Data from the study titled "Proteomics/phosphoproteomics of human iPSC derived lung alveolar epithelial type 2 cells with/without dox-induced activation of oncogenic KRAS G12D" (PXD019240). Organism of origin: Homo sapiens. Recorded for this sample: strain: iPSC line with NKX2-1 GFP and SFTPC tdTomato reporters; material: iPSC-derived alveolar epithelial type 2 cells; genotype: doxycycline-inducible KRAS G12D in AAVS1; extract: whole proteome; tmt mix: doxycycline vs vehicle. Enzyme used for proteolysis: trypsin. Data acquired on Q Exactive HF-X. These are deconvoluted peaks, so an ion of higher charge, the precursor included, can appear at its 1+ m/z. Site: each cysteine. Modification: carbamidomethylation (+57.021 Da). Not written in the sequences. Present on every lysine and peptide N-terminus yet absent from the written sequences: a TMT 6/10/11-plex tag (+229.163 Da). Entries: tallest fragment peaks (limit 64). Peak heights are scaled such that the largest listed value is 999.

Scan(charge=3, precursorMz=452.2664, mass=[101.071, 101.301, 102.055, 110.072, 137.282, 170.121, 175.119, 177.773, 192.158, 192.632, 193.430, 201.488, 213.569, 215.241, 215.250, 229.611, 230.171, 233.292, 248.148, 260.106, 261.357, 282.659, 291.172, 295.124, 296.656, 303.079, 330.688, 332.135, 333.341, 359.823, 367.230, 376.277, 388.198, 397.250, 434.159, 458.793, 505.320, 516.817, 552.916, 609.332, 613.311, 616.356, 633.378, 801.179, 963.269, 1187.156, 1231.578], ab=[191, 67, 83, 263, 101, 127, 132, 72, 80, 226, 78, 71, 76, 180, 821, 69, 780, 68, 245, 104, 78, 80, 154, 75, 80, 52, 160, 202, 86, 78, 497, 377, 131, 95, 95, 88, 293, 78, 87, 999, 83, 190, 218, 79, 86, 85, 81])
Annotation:
m/z 609.332: b3
m/z 230.171: intact tag
m/z 367.230: b1
m/z 376.277: y1
m/z 505.320: y2
m/z 110.072: Imm-H
m/z 248.148: b2++
m/z 633.378: y3
m/z 101.071: Imm-Q
m/z 616.356: y3-NH3
m/z 102.055: Imm-E
m/z 296.656: b3-NH3++
Shortlist:
1. HQNLQEK (prob. 98%)
Mods: only the fixed ones | Calculated mass: 1353.7770 Da | Precursor error: +0.2 ppm | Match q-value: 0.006 | Source protein: Vesicle transport protein USE1 (USE1, Q9NZ43) | Residues: 165-171 | Organism: Homo sapiens | Order not fixed by the main ion series: none